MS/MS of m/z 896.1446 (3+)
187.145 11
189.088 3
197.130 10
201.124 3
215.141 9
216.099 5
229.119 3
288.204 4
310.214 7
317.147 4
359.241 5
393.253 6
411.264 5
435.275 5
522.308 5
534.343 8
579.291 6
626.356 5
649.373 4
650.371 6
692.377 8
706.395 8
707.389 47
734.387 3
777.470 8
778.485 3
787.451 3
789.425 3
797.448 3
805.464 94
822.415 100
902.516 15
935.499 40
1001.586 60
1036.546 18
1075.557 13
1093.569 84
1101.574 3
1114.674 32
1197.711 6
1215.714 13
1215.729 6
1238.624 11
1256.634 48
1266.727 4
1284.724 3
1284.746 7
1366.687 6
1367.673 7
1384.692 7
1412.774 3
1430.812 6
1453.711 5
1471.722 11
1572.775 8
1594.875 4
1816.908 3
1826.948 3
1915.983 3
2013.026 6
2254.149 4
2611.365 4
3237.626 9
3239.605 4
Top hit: IIAHVDGVPVLTSQYGTIN[Deamidated]GQYALR
How sure: low, 50%
Close rivals: IIAHVDGVPVLTSQYGTLN[Deamidated]GQYALR [low, 50%]
I/L variants: identical fragment masses.
Marked peaks (first sequence): 187.15 LT-CO internal, 189.09 TS internal, 197.13 VP internal, 201.12 IN[Deamidated]-CO internal, 215.14 LT internal, 216.10 SQ internal, 229.12 IN[Deamidated] internal, 288.20 y2+, 310.21 PVL internal, 317.15 TSQ internal, 359.24 y3+, 411.26 PVLT internal, 435.28 b4+, 522.31 y4+, 534.34 b5+, 626.36 PVLTSQ internal, 649.37 b6+, 650.37 y5+, 706.40 b7+, 707.39 y6+, 777.47 a8+, 787.45 b8-H2O+, 797.45 b15++, 805.46 b8+, 822.42 y7+, 902.52 b9+, 935.50 y8+, 1001.59 b10+, 1036.55 y9+, 1075.56 y10-H2O+, 1093.57 y10+, 1114.67 b11+, 1197.71 b12-H2O+, 1215.71 b12+, 1238.62 y11-H2O+, 1256.63 y11+, 1284.72 b13-H2O+, 1366.69 y12-H2O+, 1367.67 y12-NH3+, 1384.69 y12+, 1430.81 b14+, 1453.71 y13-H2O+, 1471.72 y13+, 1572.78 y14+

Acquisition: Organism(s): Enterobacter cloacae. The sample: strain: ATCC 23355; material: cell lysate; extract: streptavidin enrichment of click-labelled proteins. Protein digestion was performed with trypsin. The mass spectrometer was Q Exactive Plus. Where isotope peaks gave a fragment's charge, it was converted to its singly charged m/z.